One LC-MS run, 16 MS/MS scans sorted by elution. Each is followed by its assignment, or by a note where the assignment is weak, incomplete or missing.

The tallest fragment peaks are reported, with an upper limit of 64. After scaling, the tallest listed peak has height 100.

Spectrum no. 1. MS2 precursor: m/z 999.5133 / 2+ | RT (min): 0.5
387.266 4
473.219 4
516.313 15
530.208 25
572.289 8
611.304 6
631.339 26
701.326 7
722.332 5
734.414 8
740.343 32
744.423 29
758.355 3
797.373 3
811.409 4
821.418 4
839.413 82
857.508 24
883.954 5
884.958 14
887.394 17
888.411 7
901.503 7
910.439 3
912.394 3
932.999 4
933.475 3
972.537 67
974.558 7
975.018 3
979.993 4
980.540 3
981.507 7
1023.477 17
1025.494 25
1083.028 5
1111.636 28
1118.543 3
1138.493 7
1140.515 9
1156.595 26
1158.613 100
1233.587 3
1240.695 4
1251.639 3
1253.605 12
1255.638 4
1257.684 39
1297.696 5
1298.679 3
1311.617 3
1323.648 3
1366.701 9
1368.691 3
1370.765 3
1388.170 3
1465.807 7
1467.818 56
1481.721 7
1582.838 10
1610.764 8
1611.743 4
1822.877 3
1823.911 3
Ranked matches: {"VEGEDPIVWDILDEVIR picked at isotope +1": 0.99}
Fragment assignments: 1158.613 -> y9; 839.413 -> b8; 972.537 -> y8; 1467.818 -> y12; 1257.684 -> y10; 740.343 -> b7; 744.423 -> y6; 631.339 -> y5; 1025.494 -> b9; 530.208 -> b5; 857.508 -> y7; 516.313 -> y4; 884.958 -> y15^2; 1253.605 -> b11; 1582.838 -> y13; 1140.515 -> b10; 1366.701 -> b12; 734.414 -> y12^2; 1610.764 -> b14; 1481.721 -> b13; 722.332 -> b7-18; 387.266 -> y3; 1370.765 -> y11

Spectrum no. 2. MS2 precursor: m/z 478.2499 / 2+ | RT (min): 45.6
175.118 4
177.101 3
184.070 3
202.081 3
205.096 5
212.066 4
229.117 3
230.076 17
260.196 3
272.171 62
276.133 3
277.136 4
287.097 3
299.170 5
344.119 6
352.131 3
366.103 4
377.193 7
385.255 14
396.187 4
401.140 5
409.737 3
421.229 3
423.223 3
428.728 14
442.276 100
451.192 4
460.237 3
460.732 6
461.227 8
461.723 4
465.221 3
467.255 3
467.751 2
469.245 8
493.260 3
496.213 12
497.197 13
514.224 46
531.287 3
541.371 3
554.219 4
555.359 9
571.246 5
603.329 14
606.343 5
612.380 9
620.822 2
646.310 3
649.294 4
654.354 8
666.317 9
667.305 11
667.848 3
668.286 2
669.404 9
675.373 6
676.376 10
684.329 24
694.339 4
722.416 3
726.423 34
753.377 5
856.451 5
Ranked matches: {"NN[Deamidated]GGGIGLPR": 0.90, "N[Deamidated]NGGGIGLPR": 0.05}
Fragment assignments, taking the likeliest candidate: 442.276 -> y4; 272.171 -> y2; 514.224 -> b6; 726.423 -> y8; 684.329 -> b8; 230.076 -> b2; 385.255 -> y3; 497.197 -> b6-17; 496.213 -> b6-18; 667.305 -> b8-17; 612.380 -> y6; 669.404 -> y7; 555.359 -> y5; 666.317 -> b8-18; 469.245 -> parent-18^2; 344.119 -> b4; 571.246 -> b7; 401.140 -> b5; 554.219 -> b7-17; 175.118 -> y1; 212.066 -> b2-18; 421.229 -> y9^2; 287.097 -> b3; 202.081 -> a2

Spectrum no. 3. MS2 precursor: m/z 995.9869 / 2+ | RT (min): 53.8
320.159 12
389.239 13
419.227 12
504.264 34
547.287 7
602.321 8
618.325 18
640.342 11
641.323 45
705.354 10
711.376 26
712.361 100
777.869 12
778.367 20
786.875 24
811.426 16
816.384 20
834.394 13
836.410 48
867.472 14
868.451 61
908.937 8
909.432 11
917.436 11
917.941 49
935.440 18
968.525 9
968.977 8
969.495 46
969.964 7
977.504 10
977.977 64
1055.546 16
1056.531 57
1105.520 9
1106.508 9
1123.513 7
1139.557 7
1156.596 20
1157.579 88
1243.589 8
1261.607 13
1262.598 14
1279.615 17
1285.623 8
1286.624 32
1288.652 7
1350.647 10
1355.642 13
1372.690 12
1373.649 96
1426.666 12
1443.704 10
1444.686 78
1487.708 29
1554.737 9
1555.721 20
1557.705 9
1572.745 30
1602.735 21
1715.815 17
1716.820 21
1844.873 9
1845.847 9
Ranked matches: {"GVYVQASETSTGVAHDIQ[Deamidated]K": 0.98}
Fragment assignments: 712.361 -> y6; 1373.649 -> y13; 1157.579 -> y11; 1444.686 -> y14; 868.451 -> y8; 1056.531 -> y10; 917.941 -> y17^2; 836.410 -> y16^2; 969.495 -> y9; 641.323 -> y5; 504.264 -> y4; 1286.624 -> y12; 1572.745 -> y15; 1487.708 -> b15; 786.875 -> y15^2; 1602.735 -> b16; 1716.820 -> b17+i; 778.367 -> y15-17^2; 816.384 -> b8-18; 1555.721 -> y15-17; 618.325 -> b6; 935.440 -> b9; 1279.615 -> b13; 1715.815 -> b17; 811.426 -> y7; 1262.598 -> b13-17; 834.394 -> b8; 1261.607 -> b13-18; 1355.642 -> y13-18; 389.239 -> y3; 1426.666 -> y14-18; 419.227 -> b4; 320.159 -> b3; 777.869 -> y15-18^2; 917.436 -> b9-18; 909.432 -> y17-17^2; 1350.647 -> b14; 705.354 -> b7; 1554.737 -> y15-18; 1105.520 -> b11-18; 1844.873 -> b18; 1106.508 -> b11-17; 908.937 -> y17-18^2; 547.287 -> b5; 1123.513 -> b11; 1139.557 -> y11-18

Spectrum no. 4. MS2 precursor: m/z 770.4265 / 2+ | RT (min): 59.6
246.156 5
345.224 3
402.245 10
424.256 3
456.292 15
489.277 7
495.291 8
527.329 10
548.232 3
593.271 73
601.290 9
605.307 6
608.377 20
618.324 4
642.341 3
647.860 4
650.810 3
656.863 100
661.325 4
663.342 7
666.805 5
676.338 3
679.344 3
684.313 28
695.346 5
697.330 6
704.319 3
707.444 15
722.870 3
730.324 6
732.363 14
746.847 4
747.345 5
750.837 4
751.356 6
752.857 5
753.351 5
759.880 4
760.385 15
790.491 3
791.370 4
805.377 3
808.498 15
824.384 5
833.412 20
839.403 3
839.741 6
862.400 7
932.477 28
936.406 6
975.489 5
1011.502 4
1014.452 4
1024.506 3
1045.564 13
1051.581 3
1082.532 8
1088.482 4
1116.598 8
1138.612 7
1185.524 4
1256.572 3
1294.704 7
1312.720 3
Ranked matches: {"AGVPVAIVTNQ[Deamidated]SGVAR": 0.95}
Fragment assignments: 656.863 -> y13^2; 932.477 -> y9; 608.377 -> b7; 833.412 -> y8; 707.444 -> b8; 808.498 -> b9; 732.363 -> y7; 1045.564 -> y10; 402.245 -> y4; 601.290 -> y6-17; 1116.598 -> y11; 495.291 -> b6; 489.277 -> y5; 1294.704 -> b14; 1138.612 -> b12; 246.156 -> y2; 647.860 -> y13-18^2; 618.324 -> y6; 424.256 -> b5; 1051.581 -> b11; 345.224 -> y3; 1312.720 -> y13; 790.491 -> b9-18

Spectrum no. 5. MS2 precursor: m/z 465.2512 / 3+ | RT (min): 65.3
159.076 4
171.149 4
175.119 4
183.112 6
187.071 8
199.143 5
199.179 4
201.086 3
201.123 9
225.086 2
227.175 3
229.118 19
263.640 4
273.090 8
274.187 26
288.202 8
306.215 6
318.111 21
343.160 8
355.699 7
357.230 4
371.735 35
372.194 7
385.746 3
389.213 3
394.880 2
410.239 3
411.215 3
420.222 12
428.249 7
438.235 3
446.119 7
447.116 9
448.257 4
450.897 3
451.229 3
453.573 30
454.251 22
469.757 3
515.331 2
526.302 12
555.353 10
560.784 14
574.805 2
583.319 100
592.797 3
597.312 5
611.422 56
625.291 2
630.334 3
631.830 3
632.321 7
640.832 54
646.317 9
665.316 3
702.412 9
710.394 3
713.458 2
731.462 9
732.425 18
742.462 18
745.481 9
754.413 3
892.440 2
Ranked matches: {"IDNLVQ[Deamidated]IAHN[Deamidated]VR": 0.99}
Fragment assignments: 583.319 -> y10^2; 640.832 -> y11^2; 274.187 -> y2; 229.118 -> b2; 560.784 -> b10^2; 526.302 -> y9^2; 420.222 -> y7^2; 201.123 -> a2; 343.160 -> b3; 632.321 -> y11-17^2; 355.699 -> y6^2; 597.312 -> y5; 175.119 -> y1; 263.640 -> y4^2; 451.229 -> int Q[Deamidated]IAH; 438.235 -> b4-18; 389.213 -> y3; 631.830 -> y11-18^2; 469.757 -> y8^2; 710.394 -> y6; 574.805 -> y10-17^2

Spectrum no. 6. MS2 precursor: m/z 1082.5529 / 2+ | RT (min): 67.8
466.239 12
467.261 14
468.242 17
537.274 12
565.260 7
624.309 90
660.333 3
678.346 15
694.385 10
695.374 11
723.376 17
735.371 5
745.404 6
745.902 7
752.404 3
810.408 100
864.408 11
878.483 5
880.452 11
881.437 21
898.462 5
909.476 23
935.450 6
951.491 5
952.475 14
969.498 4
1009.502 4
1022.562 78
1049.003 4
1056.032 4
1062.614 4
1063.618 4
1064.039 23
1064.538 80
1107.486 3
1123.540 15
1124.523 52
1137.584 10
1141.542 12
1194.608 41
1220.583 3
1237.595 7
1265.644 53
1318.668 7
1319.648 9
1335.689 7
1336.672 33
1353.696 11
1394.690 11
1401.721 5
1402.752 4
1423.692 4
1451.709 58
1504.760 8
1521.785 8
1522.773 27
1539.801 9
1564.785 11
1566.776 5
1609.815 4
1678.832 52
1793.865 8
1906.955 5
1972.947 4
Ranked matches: {"QKIDNLGEAGDLVSVSAGYAR picked at isotope +1": 0.99}
Fragment assignments: 810.408 -> y8; 624.309 -> y6; 1022.562 -> y10; 1451.709 -> y15; 1265.644 -> y13; 1678.832 -> y17; 1124.523 -> b11-17; 1194.608 -> y12; 1336.672 -> b13-17; 1522.773 -> b15-17; 909.476 -> y9; 881.437 -> b8-17; 723.376 -> y7; 468.242 -> b4-17; 1123.540 -> b11-18; 467.261 -> b4-18; 952.475 -> b9-17; 466.239 -> y4; 537.274 -> y5; 1141.542 -> b11; 1353.696 -> b13; 695.374 -> b6-17; 1564.785 -> y16; 880.452 -> b8-18; 1394.690 -> y14; 1137.584 -> y11; 694.385 -> b6-18; 1539.801 -> b15; 1793.865 -> y18; 1521.785 -> b15-18; 1237.595 -> b12-17; 1335.689 -> b13-18; 898.462 -> b8; 1906.955 -> y19; 951.491 -> b9-18; 969.498 -> b9; 1423.692 -> b14-17; 1609.815 -> b16-17; 1009.502 -> b10-17

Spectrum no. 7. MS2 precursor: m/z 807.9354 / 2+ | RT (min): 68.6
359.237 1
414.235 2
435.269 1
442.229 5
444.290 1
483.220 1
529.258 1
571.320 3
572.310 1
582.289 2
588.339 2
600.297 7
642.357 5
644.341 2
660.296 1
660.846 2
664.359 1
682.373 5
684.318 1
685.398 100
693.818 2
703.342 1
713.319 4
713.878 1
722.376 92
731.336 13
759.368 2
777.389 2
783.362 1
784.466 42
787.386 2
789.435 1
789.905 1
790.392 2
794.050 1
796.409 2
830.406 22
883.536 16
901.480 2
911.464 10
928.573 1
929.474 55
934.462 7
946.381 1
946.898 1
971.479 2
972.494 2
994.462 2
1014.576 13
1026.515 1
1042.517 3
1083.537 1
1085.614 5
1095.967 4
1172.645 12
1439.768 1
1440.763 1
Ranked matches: {"SNLVDMGIVPVQVDK picked at isotope +1": 0.50, "other": 0.50}
Fragment assignments: 685.398 -> y6; 929.474 -> b9; 784.466 -> y7; 830.406 -> b8; 911.464 -> b9-18; 442.229 -> int NLVD; 1085.614 -> y10; 571.320 -> y5-17; 588.339 -> y5; 901.480 -> a9; 414.235 -> b4; 529.258 -> b5; 1026.515 -> b10; 660.296 -> b6

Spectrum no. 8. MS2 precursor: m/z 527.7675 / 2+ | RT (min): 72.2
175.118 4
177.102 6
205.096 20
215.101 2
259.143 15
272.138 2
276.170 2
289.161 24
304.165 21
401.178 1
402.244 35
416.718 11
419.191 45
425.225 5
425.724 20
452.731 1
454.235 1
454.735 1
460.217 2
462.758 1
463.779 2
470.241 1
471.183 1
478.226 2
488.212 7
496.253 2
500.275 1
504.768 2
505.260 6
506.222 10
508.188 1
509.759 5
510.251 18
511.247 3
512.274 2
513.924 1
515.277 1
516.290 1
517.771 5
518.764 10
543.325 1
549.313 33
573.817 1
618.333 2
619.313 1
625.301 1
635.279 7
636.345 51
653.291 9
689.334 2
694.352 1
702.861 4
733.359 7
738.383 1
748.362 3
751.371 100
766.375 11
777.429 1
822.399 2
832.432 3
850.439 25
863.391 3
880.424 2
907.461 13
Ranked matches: {"FGVN[Deamidated]SFLNR": 0.99}
Fragment assignments: 751.371 -> y6; 636.345 -> y5; 419.191 -> b4; 402.244 -> y3; 549.313 -> y4; 850.439 -> y7; 289.161 -> y2; 304.165 -> b3; 425.724 -> y7^2; 205.096 -> b2; 907.461 -> y8; 416.718 -> y7-18^2; 766.375 -> b7; 506.222 -> b5; 518.764 -> parent-18^2; 653.291 -> b6; 488.212 -> b5-18; 733.359 -> y6-18; 635.279 -> b6-18; 177.102 -> a2; 175.118 -> y1; 748.362 -> b7-18; 863.391 -> b8-17; 832.432 -> y7-18; 272.138 -> y2-17; 618.333 -> y5-18; 880.424 -> b8; 276.170 -> a3; 215.101 -> int VN[Deamidated]; 478.226 -> a5; 454.735 -> y8^2+i; 619.313 -> y5-17; 401.178 -> b4-18; 454.235 -> y8^2; 738.383 -> a7

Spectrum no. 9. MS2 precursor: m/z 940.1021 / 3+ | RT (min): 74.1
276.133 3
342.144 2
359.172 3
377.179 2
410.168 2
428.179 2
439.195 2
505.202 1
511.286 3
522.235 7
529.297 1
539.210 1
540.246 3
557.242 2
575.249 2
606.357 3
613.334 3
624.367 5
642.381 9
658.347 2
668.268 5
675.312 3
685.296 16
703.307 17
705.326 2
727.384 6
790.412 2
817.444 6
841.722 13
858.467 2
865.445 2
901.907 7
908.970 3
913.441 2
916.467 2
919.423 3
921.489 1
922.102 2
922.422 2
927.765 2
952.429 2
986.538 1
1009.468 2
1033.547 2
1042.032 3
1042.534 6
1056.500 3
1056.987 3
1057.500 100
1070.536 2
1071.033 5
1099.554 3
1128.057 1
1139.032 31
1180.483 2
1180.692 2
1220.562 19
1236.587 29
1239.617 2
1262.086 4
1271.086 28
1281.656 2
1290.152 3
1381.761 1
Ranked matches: {"FQTYYPITPASDESTLLESHEEMK picked at isotope +2": 0.90}
Fragment assignments: 1057.500 -> y19^2; 1139.032 -> y20^2; 1271.086 -> y22^2; 1220.562 -> y21^2; 703.307 -> b5; 685.296 -> b5-18; 901.907 -> y16^2; 522.235 -> b4-18; 1262.086 -> y22-18^2; 540.246 -> b4; 675.312 -> a5; 359.172 -> b3-18; 276.133 -> b2; 952.429 -> y17^2; 377.179 -> b3; 410.168 -> int TYY-18; 428.179 -> int TYY; 913.441 -> b7

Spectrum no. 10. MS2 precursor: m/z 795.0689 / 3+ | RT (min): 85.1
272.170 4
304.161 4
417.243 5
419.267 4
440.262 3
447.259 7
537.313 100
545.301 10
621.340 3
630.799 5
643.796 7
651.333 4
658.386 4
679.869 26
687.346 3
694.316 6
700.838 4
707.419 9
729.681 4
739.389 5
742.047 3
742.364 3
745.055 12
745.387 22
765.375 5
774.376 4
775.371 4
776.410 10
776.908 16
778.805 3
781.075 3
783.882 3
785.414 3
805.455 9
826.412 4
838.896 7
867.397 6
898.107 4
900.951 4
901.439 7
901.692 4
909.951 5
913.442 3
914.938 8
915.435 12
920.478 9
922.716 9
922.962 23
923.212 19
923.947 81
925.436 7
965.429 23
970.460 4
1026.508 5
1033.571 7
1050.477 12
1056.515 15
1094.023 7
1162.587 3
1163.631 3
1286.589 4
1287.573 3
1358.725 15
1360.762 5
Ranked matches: no reliable match

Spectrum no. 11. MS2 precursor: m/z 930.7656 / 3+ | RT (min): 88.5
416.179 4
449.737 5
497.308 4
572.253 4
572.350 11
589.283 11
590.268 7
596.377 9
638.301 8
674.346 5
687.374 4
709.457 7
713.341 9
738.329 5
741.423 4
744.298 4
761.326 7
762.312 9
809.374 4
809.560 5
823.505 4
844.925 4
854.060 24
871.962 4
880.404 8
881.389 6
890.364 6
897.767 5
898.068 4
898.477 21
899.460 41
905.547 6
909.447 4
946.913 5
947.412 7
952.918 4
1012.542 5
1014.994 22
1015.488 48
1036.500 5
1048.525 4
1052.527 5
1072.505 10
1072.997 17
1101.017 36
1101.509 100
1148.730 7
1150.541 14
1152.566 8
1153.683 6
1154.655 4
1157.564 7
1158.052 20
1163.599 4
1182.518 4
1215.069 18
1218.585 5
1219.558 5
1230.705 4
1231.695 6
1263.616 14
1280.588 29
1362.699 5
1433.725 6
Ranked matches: {"VMMNLGDPDQ[Deamidated]AFSHSFIPN[Deamidated]DGVGLAR": 0.90}
Fragment assignments: 1101.509 -> y21^2; 1015.488 -> y19^2; 899.460 -> y9; 1280.588 -> y24^2; 854.060 -> y24^3; 1158.052 -> y22^2; 1215.069 -> y23^2; 1072.997 -> y20^2; 572.350 -> y6; 589.283 -> b5; 761.326 -> b7; 1012.542 -> y10; 572.253 -> b5-17; 909.447 -> y17^2; 844.925 -> y16^2; 744.298 -> b7-17; 687.374 -> y7

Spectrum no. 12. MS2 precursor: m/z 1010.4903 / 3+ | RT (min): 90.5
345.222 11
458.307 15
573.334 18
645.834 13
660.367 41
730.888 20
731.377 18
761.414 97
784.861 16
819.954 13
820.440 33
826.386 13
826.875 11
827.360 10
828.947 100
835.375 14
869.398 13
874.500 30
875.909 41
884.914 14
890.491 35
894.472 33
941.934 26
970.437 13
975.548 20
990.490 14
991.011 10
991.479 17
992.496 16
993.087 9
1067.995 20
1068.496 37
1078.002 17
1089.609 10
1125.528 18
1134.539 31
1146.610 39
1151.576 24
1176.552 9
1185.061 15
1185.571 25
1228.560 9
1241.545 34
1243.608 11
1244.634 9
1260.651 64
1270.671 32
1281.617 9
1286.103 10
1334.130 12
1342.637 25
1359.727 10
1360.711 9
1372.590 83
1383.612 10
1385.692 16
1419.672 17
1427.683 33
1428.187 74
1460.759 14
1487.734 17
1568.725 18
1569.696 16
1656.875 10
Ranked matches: {"AYEDGFMKGEIMPVTVNGNTITSDLGIR picked at isotope +1": 0.99}
Fragment assignments: 828.947 -> y16^2; 761.414 -> y7; 1372.590 -> b12; 1428.187 -> b27^2+i; 1260.651 -> y12; 875.909 -> b16-18^2; 660.367 -> y6; 1146.610 -> y11; 1241.545 -> b11; 894.472 -> y17^2; 820.440 -> y16-17^2; 1427.683 -> b27^2; 1134.539 -> b21^2; 874.500 -> y8; 941.934 -> b17^2; 1185.571 -> b22^2+i; 1342.637 -> b25^2; 975.548 -> y9; 730.888 -> y14^2; 573.334 -> y5; 1568.725 -> b14; 1125.528 -> b21-18^2; 1078.002 -> b20^2; 784.861 -> b14^2; 1185.061 -> b22^2; 458.307 -> y4; 884.914 -> b16^2; 835.375 -> b15^2; 1460.759 -> y14; 819.954 -> y16-18^2; 970.437 -> b18^2; 826.386 -> b15-18^2; 1334.130 -> b25-17^2; 826.875 -> b15-17^2; 1243.608 -> y12-17; 345.222 -> y3; 1089.609 -> y10; 1286.103 -> b24^2; 1359.727 -> y13; 1656.875 -> y16; 1176.552 -> b22-17^2; 1228.560 -> b23^2

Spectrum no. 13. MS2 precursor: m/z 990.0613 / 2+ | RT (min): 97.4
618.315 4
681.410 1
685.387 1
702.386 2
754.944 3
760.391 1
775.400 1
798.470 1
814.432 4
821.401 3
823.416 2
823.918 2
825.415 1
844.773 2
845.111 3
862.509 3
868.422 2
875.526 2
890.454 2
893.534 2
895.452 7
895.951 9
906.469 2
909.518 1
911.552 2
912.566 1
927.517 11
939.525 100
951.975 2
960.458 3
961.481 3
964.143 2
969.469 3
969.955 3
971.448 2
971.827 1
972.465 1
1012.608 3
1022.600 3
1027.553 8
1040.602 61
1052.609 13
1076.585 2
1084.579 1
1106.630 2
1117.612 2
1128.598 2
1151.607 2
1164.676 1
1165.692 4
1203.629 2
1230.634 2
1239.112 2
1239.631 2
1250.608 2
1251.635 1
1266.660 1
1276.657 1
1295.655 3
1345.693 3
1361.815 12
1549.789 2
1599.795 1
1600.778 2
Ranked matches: {"ILEN[Deamidated]FPVLLPPQESLIR": 0.85, "other": 0.15}
Fragment assignments: 939.525 -> y8; 1040.602 -> b9; 1052.609 -> y9; 1361.815 -> y12; 927.517 -> b8; 618.315 -> b5; 814.432 -> b7; 1165.692 -> y10; 1012.608 -> a9; 1022.600 -> b9-18; 754.944 -> y13^2; 681.410 -> y12^2

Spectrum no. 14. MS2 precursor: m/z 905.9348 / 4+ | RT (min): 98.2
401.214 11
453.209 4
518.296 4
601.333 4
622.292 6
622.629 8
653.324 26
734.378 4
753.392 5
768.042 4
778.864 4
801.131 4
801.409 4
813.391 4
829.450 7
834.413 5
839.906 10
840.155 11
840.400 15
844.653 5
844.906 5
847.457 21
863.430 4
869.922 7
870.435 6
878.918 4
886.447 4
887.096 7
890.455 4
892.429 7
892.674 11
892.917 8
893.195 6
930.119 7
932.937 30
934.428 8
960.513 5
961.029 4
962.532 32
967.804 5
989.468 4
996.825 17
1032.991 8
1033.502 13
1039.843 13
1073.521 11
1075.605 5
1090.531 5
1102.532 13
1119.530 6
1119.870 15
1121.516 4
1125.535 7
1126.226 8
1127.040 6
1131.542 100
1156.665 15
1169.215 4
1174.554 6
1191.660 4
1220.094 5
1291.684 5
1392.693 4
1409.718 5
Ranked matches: {"VESSTESLQSALSHVSLPSTVDDADLYFEHTVR picked at isotope +1": 0.25, "VESSTESLQ[Deamidated]SALSHVSLPSTVDDADLYFEHTVR": 0.25, "other": 0.50}
Fragment assignments, taking the likeliest candidate: 932.937 -> y16^2; 1073.521 -> y19-18^2; 622.629 -> y16^3+i; 1032.991 -> y18^2; 934.428 -> y7-17; 887.096 -> y24^3; 869.922 -> b17-17^2; 622.292 -> y16^3; 834.413 -> y22^3; 813.391 -> b16-17^2; 989.468 -> y17^2

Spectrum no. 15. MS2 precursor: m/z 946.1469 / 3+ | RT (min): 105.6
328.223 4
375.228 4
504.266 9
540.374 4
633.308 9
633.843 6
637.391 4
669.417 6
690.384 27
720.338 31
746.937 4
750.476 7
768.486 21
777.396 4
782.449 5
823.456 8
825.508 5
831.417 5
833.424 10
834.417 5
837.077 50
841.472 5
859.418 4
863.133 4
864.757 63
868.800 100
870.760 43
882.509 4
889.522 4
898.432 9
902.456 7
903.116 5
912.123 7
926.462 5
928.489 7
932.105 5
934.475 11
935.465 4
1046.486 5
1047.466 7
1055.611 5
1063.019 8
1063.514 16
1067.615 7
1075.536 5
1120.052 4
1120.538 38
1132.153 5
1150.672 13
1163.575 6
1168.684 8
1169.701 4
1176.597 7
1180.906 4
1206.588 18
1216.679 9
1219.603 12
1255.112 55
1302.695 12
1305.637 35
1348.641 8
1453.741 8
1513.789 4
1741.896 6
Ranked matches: {"ILTPSSLETVADEQ[Deamidated]IASLYRNEVMR": 0.45, "ILTPSSLETVADEQIASLYRN[Deamidated]EVMR": 0.35, "other": 0.20}
Fragment assignments, taking the likeliest candidate: 1255.112 -> y22^2; 837.077 -> y22^3; 870.760 -> y23^3; 1305.637 -> y23^2; 1206.588 -> y21^2; 1063.514 -> y18^2+i; 898.432 -> y15^2; 823.456 -> b8-18; 1063.019 -> y18^2; 841.472 -> b8; 328.223 -> b3

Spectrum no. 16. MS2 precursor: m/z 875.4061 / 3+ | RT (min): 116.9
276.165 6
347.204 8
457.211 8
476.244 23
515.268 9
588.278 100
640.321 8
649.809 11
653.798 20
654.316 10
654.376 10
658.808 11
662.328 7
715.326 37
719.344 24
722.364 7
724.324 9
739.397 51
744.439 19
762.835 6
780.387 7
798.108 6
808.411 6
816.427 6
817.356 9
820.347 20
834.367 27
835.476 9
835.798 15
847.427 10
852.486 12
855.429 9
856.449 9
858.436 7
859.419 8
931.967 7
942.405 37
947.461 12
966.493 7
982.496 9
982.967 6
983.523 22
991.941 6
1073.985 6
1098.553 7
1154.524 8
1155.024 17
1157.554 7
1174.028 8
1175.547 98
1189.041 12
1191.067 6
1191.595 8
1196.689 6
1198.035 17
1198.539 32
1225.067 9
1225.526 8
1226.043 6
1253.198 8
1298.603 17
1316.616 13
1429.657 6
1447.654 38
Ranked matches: {"NISPDLVLMDMSMPMIDGWEATR picked at isotope +2": 0.99}
Fragment assignments: 588.278 -> y10^2; 1175.547 -> y10; 739.397 -> b7; 1447.654 -> b13; 942.405 -> y16^2; 1198.539 -> y21^2+i; 834.367 -> y7; 719.344 -> y6; 476.244 -> y4; 983.523 -> b9; 820.347 -> y14^2; 653.798 -> y11^2; 1198.035 -> y21^2; 1155.024 -> y20^2+i; 1298.603 -> b12-18; 1316.616 -> b12; 947.461 -> y8; 1189.041 -> y21-18^2; 852.486 -> b8; 817.356 -> y7-17; 640.321 -> b6; 1154.524 -> y20^2; 457.211 -> int PMID; 347.204 -> y3; 662.328 -> y5; 966.493 -> b9-17; 1157.554 -> y10-18; 722.364 -> b7-17; 1098.553 -> b10; 991.941 -> y17^2; 1429.657 -> b13-18; 762.835 -> y13^2; 276.165 -> y2

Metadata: Proteolysis: trypsin. Precursors were fragmented using CID; instrument: LTQ Orbitrap Velos.